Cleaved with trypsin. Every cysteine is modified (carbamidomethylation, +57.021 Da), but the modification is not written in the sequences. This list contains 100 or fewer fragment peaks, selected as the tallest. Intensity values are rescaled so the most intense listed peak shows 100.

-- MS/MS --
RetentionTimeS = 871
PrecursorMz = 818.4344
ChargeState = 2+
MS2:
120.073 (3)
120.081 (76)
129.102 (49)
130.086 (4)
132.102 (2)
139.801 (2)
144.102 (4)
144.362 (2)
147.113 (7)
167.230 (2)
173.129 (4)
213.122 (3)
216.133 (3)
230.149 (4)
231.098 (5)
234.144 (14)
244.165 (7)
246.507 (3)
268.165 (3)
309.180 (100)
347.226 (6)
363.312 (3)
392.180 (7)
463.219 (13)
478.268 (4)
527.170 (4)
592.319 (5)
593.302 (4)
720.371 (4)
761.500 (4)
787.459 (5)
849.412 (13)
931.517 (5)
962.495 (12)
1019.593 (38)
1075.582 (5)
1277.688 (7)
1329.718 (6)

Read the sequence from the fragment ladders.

Precursor m/z = 818.4344, charge = 2+, neutral mass = 1634.854 Da.

Start at 19.018 (water plus a proton) and follow the y series from the C-terminus:
y1 147.113: +128.095 = K
y2 234.144: +87.031 = S
y3 347.226: +113.082 = L/I
y4 478.268: +131.042 = M
y5 592.319: +114.051 = N
y6 720.371: +128.052 = Q
y7 849.412: +129.041 = E
y8 962.495: +113.083 = L/I
y9 1075.582: +113.087 = L/I
y11 1277.688: +202.106 = tentatively T + T
Step from the last y ion to MH+: 358.17 = a stretch that the mass alone does not identify

From the N-terminus, the b series, with one proton (1.007) as its origin:
b2 230.149: +229.142 = a gap that could be K + T
b(n) 787.459: +557.310 = a stretch that the mass alone does not identify

From b 230.149, y 1277.688 and the neutral mass: 129.03 = E

From these steps alone: <229.142>E<202.106>LLEQNMLSK. I and L are not distinguished.

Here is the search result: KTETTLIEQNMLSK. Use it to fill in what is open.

229.142: KT, 229.143 by calculation
202.106: TT, 202.095 by calculation
Whole peptide: calculated 1634.855 Da, measured 1634.854.

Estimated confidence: 0.99
Fragment matches: 147.113 = y1, 234.144 = y2, 347.226 = y3, 478.268 = y4, 592.319 = y5, 720.371 = y6, 849.412 = y7, 962.495 = y8, 1075.582 = y9, 1277.688 = y11, 230.149 = b2, 787.459 = b7, 129.102 = y1-H2O, 130.086 = y1-NH3, 216.133 = y2-H2O, 213.122 = b2-NH3